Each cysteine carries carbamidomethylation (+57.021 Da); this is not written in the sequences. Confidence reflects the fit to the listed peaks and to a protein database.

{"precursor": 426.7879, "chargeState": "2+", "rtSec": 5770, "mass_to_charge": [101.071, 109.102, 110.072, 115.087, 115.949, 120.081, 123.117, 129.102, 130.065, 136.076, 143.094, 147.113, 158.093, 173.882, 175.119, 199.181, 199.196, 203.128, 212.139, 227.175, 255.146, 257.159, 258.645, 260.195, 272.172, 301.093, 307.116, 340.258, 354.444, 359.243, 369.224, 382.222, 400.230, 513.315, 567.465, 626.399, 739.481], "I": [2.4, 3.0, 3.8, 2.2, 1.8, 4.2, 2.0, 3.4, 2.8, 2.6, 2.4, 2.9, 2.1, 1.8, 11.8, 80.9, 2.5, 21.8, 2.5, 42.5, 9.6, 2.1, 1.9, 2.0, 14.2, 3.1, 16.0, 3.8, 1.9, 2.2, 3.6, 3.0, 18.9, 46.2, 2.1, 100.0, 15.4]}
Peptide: LLLLQPR
Confidence in the match: 0.95
PTMs: none; Chemical formula: C40H73N11O9; Theoretical neutral mass: 851.5593 Da; Error: +2.3 ppm; Intensity explained: 79%; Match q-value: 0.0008
Identified fragments: 626.399 y5+ | 199.181 a2+ | 513.315 y4+ | 227.175 b2+ | 400.230 y3+ | 739.481 y6+ | 272.172 y2+ | 175.119 y1+ | 255.146 y2-NH3+ | 340.258 b3+ | 382.222 y3-H2O+ | 101.071 Imm-Q | 257.159 y4++ | 158.093 y1-NH3+

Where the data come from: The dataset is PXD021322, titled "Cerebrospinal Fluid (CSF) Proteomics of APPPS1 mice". Organism(s): Mus musculus. Experimental condition: material: cerebrospinal fluid; time: adult. The enzyme used for digestion was trypsin. The measurements used Q Exactive as the mass spectrometer and HCD for fragmentation.